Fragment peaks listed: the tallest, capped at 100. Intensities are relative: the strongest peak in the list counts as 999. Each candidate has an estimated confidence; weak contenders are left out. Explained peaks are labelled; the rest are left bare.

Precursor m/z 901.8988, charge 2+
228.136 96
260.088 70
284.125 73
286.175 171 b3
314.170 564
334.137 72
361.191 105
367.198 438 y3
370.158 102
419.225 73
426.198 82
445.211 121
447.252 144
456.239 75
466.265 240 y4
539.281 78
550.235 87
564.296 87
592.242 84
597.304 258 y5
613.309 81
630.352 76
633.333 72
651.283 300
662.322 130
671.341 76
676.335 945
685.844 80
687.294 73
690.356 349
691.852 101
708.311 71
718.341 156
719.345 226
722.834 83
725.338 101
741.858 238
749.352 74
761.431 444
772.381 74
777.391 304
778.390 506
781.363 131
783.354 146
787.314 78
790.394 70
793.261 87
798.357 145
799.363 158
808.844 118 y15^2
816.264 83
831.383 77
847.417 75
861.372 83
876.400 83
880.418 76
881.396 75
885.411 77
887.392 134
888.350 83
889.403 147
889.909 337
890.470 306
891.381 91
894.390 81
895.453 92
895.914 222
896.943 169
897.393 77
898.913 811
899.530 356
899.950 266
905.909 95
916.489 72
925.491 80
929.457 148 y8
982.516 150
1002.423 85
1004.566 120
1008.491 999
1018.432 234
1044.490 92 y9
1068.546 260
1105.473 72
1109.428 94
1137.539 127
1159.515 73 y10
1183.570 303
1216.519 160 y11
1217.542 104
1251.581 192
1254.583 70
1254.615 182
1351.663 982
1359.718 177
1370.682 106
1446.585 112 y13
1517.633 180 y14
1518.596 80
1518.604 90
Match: SVVADDGDDGFQMVYGK (confidence 0.90)
Modified residues: none
Elemental formula: C77H115N19O29S
Calculated mass: 1801.7829 Da
Precursor error: +0.1 ppm
Intensity explained: 11%
Cleavages seen: 10 of 16
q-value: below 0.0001

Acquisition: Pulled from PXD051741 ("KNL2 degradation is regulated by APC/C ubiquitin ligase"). Organism: Arabidopsis thaliana. Conditions of this sample: extract: IgG bead affinity purification, in-gel tryptic digest. Proteins were proteolysed with trypsin. The instrument used was maXis.